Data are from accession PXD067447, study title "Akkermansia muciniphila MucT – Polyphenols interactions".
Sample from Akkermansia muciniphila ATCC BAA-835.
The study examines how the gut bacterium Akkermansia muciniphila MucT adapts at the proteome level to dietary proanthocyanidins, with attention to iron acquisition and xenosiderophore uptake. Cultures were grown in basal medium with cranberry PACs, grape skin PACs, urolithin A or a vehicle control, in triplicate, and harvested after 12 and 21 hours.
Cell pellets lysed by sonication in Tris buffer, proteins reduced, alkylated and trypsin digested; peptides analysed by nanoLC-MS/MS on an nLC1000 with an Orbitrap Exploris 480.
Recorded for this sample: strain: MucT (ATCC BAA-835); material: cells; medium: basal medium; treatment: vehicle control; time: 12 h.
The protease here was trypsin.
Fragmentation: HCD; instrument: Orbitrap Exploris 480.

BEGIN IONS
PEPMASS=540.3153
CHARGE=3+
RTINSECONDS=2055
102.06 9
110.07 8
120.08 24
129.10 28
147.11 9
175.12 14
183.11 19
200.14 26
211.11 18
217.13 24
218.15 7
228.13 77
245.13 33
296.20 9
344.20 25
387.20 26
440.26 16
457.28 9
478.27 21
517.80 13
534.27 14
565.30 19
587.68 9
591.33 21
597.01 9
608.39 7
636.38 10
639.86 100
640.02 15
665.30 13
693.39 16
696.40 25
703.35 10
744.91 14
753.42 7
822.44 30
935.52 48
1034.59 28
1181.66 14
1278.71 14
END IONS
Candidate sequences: {"LNLPFVIEKSPYAK": "fairly confident"}
Precursor mass error: +6.8 ppm | Intensity explained: 79% | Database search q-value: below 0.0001 | Measured neutral mass: 1617.924 Da | Order not fixed by the main ion series: P11-Y12
Peaks accounted for: 639.86 is y11^2, 228.13 is b2, 935.52 is y8, 245.13 is internal-PF, 822.44 is y7, 1034.59 is y9, 129.10 is y1-18, 200.14 is a2, 696.40 is y12^2, 344.20 is internal-PFV, 217.13 is internal-PF-28, 120.08 is immonium F, 591.33 is y10^2, 478.27 is y4, 565.30 is y5, 211.11 is b2-17, 693.39 is y6, 1278.71 is y11, 1181.66 is y10, 744.91 is y13-17^2, 517.80 is y9^2, 147.11 is y1, 102.06 is immonium E, 457.28 is internal-LPFV, 753.42 is y13^2, 218.15 is y2